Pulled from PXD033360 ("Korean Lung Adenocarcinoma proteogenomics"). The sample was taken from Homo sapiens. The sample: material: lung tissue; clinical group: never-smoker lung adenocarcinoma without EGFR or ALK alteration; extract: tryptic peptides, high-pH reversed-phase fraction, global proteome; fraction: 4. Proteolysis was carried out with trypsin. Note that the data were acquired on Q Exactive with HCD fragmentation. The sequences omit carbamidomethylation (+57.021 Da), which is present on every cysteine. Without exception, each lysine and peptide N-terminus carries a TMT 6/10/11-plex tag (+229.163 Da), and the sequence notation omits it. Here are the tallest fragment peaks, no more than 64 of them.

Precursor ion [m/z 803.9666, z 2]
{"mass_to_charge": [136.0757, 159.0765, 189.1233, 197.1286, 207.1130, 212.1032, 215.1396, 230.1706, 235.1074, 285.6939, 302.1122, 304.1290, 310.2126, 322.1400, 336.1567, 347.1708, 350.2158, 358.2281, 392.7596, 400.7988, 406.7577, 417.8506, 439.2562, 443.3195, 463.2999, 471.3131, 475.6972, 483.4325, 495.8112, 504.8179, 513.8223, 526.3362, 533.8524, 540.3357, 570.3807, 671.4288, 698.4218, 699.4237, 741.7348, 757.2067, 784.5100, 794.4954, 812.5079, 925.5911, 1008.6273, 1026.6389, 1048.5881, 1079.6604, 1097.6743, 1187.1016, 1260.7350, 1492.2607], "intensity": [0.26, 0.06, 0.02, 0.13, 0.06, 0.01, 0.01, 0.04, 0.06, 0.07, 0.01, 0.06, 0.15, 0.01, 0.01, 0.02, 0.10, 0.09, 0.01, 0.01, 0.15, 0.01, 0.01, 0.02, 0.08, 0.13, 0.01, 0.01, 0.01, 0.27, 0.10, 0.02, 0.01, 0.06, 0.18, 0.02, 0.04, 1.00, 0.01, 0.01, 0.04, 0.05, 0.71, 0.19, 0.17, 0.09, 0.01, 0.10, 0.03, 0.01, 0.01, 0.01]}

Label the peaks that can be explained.
189.12 → y2
358.23 → b1
471.31 → b2
570.38 → b3
699.42 → b4
812.51 → b5
925.59 → b6
1026.64 → b7
1097.67 → b8
1260.74 → b9
794.50 → b5-H2O
1008.63 → b7-H2O
1079.66 → b8-H2O
443.32 → a2
671.43 → a4
784.51 → a5
159.08 → int AS
197.13 → int LT-H2O
207.11 → int AY-CO
215.14 → int LT
235.11 → int AY
304.13 → int YAS-H2O
322.14 → int YAS
336.16 → int TAY
136.08 → immonium Y
230.17 → tag ion

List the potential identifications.
QIVEILTAYASAV
Estimated confidence: 99%

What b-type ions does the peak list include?
b1, b2, b3, b4, b5, b6, b7, b8 and b9.

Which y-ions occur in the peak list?
y2.

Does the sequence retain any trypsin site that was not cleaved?
Zero missed sites.

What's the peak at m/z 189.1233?
The ion y2 accounts for m/z 189.1233: the last 2 residues (AV), charge 1+.